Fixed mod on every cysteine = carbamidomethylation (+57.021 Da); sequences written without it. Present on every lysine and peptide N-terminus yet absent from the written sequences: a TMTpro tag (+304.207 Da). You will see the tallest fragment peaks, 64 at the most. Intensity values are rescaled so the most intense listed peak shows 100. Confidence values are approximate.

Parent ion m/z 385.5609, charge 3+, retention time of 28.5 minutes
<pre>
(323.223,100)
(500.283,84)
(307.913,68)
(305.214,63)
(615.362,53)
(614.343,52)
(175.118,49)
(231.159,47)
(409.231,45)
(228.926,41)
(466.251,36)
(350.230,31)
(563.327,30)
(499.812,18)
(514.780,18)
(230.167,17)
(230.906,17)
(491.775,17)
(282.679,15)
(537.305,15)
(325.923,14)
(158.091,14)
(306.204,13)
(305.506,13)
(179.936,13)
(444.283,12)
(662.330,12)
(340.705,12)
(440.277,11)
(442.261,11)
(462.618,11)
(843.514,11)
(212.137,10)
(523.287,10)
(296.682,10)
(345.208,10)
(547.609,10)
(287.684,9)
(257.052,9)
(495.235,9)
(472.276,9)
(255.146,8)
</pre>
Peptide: RMPPPPR - 0.95
Mods: only the fixed ones
Elemental formula: C45[13C]7H88N14[15N]2O11S
Calculated mass: 1153.6715 Da
Matched intensity: 23%
Measured neutral mass: 1153.661 Da
Labelled peaks:
158.09 → y1-NH3
175.12 → y1
231.16 → b1++
255.15 → y2-NH3
296.68 → b2++
305.21 → whole tag
345.21 → b3++
442.26 → b5++
563.33 → y5

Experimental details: Species listed for the study: Homo sapiens and Bos taurus. Sample details: strain: Expi293; material: cell line tryptic peptides; treatment: Tris quench. Proteins were proteolysed with trypsin. Instrument: Orbitrap Ascend, HCD.